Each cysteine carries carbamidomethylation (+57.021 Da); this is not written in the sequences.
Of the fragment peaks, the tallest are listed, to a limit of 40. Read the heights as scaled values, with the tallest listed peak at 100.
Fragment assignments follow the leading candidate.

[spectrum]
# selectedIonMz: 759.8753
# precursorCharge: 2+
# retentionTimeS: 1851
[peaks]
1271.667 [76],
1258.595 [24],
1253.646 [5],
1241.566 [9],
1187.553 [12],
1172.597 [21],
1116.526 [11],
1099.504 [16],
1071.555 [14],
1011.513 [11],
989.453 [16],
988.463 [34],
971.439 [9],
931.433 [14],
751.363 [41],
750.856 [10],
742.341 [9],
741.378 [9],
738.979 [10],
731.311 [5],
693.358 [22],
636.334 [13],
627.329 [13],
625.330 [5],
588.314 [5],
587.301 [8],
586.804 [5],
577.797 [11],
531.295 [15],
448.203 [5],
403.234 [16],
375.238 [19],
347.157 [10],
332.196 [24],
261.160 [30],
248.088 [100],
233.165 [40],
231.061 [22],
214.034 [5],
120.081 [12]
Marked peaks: y2+ +ND (248.09) | y3+ +V (347.16) | y4+ +T (448.20) | y8+ (931.43) | y9+ +G (988.46) | y10+ +Q (1116.53) | y11+ +A (1187.55) | y12+ +A (1258.60) | b2+ +FI (261.16) | b3+ +A (332.20) | b4+ +A (403.23) | b5+ +Q (531.30) | b6+ +G (588.31) | b10+ (1071.56) | b11+ +T (1172.60) | b11++ (586.80) | b12+ +V (1271.67) | b12++ (636.33) | b13++ +N (693.36) | y2-NH3+ (231.06) | y9-NH3+ (971.44) | y10-NH3+ (1099.50) | y12-NH3+ (1241.57) | b11-H2O++ (577.80) | b12-H2O+ (1253.65) | b12-H2O++ (627.33) | a2+ (233.17) | a4+ (375.24) | parent-NH3++ (751.36) | imm(F) (120.08)
Hits: {"FIAAQGPKQ(deam)ETVND": 0.99}
Modified residues: deamidation on Q9
Formula: C66H103N17O24
Calculated mass: 1517.7362 Da
Mass error: -0.1 ppm
Backbone bonds with an ion: 9 of 13
Protein's organism: Homo sapiens
Observed mass: 1517.736 Da
Residues whose order the peaks leave open: F1-I2, P7-E10

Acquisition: The sample analysed here came from Homo sapiens. Peptides were fragmented with HCD.